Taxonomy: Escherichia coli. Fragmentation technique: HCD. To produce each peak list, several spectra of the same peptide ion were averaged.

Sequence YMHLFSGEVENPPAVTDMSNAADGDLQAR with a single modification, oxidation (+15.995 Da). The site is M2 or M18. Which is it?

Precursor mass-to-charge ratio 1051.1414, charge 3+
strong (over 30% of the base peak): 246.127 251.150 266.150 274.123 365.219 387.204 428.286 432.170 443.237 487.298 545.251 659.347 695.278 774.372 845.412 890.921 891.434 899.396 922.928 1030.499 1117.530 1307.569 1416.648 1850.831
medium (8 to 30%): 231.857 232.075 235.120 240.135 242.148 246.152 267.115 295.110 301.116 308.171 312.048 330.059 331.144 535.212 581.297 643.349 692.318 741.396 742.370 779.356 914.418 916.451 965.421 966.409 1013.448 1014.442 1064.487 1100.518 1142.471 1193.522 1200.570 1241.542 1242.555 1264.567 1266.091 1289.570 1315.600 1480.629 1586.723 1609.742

The location is M18: YMHLFSGEVENPPAVTDM[Oxidation]SNAADGDLQAR. The modification must be on M18, not on M2, to fit b3 at 432.170, y18²⁺ at 922.928 and b11 at 1307.569.

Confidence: almost certain, 99%
Peaks accounted for: 242.148 = int. LQ, 246.152 = y2, 251.150 = int. HL, 266.150 = int. PPA, 267.115 = a2, 295.110 = b2, 365.219 = int. PPAV, 432.170 = b3, 487.298 = y4, 545.251 = b4, 581.297 = int. PPAVTD, 659.347 = y6, 692.318 = b5, 774.372 = y7, 779.356 = b6, 845.412 = y8, 890.921 = y18-CH4SO²⁺, 891.434 = y18-CH4SO²⁺ isotope, 914.418 = y18-NH3²⁺, 916.451 = y9, 922.928 = y18²⁺, 965.421 = b8, 966.409 = b8 isotope, 1013.448 = y10-NH3, 1014.442 = y10-NH3 isotope, 1030.499 = y10, 1064.487 = b9, 1100.518 = y11-NH3, 1117.530 = y11, 1193.522 = b10, 1200.570 = y12-CH4SO, 1264.567 = y12, 1289.570 = b11-H2O, 1307.569 = b11, 1315.600 = y13-CH4SO, 1416.648 = y14-CH4SO, 1480.629 = y14, 1586.723 = y16-CH4SO